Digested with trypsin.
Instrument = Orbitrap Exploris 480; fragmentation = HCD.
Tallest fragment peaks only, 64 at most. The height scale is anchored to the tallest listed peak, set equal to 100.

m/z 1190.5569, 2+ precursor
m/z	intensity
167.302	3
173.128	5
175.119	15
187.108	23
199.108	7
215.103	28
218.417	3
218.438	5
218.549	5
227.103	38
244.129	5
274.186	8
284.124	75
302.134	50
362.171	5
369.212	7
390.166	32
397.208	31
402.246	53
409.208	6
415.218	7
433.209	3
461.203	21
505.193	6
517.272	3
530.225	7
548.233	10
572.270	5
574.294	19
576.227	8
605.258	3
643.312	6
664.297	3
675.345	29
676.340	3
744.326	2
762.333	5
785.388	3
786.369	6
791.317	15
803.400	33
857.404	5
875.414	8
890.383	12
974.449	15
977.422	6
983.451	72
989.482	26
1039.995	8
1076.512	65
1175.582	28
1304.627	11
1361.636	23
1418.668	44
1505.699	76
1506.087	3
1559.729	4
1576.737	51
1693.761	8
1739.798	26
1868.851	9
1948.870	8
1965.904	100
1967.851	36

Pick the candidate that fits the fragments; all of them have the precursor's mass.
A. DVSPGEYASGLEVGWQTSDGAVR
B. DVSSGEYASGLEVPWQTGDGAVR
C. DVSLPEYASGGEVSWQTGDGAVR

Candidate C. The counts of b and y ions that match are 11 for A, 11 for B and 24 for C.

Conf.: near certain, 99%
Peak assignments: y1 at 175.12; y2 at 274.19; y4 at 402.25; y5 at 517.27; y6 at 574.29; y7 at 675.35; y8 at 803.40; y9 at 989.48; y10 at 1076.51; y11 at 1175.58; y12 at 1304.63; y13 at 1361.64; y14 at 1418.67; y15 at 1505.70; y16 at 1576.74; y17 at 1739.80; y18 at 1868.85; y19 at 1965.90; y19++ at 983.45; y20++ at 1040.00; b2 at 215.10; b3 at 302.13; b4 at 415.22; b8 at 875.41; y8-H2O at 785.39; y19-NH3 at 1948.87; y19-H2O++ at 974.45; b3-H2O at 284.12; b4-H2O at 397.21; b7-H2O at 786.37; b8-H2O at 857.40; a2 at 187.11; int. PE-CO at 199.11; int. PE at 227.10; int. PEY at 390.17; int. PEYA at 461.20; int. PEYAS at 548.23; int. PEYASG at 605.26